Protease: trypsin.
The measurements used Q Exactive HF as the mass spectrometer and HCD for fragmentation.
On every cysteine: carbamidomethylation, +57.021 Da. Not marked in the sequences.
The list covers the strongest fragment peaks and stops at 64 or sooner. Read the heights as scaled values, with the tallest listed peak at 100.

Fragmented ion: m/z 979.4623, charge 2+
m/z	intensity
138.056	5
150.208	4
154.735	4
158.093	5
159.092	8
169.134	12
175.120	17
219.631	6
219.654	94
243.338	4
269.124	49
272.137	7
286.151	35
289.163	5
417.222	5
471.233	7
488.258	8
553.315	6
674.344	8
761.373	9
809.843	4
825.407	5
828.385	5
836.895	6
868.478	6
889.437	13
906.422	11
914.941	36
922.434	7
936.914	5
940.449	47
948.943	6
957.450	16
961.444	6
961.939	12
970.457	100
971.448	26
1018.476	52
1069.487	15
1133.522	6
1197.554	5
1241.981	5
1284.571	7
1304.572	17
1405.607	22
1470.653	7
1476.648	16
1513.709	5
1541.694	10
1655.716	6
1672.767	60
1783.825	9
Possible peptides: {"ERPVATGNDEQSWAQNR": "99%"}
PTMs: none
Calculated monoisotopic mass: 1956.9038 Da
Share of listed intensity explained: 74%
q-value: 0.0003
Interpreted peaks:
y1-NH3+ 158.093
immonium W 159.092
y1+ 175.120
b2-NH3+ 269.124
y2-NH3+ 272.137
b2+ 286.151
y2+ 289.163
y3+ 417.222
y4-NH3+ 471.233
y4+ 488.258
b5+ 553.315
y5+ 674.344
y6+ 761.373
b8+ 825.407
y15-NH3++ 828.385
y15++ 836.895
y7+ 889.437
y16-NH3++ 906.422
y16++ 914.941
b9-H2O+ 922.434
b9+ 940.449
precursor-H2O++ 970.457
y8+ 1018.476
b10+ 1069.487
b11+ 1197.554
b12+ 1284.571
y11+ 1304.572
y12+ 1405.607
b13+ 1470.653
y13+ 1476.648
a14+ 1513.709
b14+ 1541.694
y15-NH3+ 1655.716
y15+ 1672.767
b16+ 1783.825